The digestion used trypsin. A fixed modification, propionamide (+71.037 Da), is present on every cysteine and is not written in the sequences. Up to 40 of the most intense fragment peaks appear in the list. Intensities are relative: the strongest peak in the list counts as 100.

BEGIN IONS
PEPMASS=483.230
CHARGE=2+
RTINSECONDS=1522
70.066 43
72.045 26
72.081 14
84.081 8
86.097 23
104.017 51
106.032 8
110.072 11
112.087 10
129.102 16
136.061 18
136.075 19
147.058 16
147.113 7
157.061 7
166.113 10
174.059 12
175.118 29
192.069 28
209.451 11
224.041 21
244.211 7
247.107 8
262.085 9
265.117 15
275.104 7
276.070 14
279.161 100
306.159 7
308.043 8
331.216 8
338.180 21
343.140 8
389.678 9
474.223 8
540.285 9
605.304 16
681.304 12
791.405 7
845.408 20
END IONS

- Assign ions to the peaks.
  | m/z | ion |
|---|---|
| 175.118 | y1+ +R |
| 306.159 | y2+ +M |
| 605.304 | y5+ +AVE |
| 791.405 | y7+ +SV |
| 262.085 | b2+ +CS |
| 343.140 | b3-H2O+ |
| 147.058 | a1+ |
| 474.223 | prec-H2O++ |
| 72.081 | V immonium |
| 112.087 | R-NH3 immonium |

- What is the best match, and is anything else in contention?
  CSVAVEMR
Posterior probability: 0.98

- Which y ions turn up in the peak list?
  y1, y2, y5 and y7.

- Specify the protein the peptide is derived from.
  Kinesin-like protein KIF23 (Kif23, E9Q5G3), residues 926 to 933.

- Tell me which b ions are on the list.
  b2.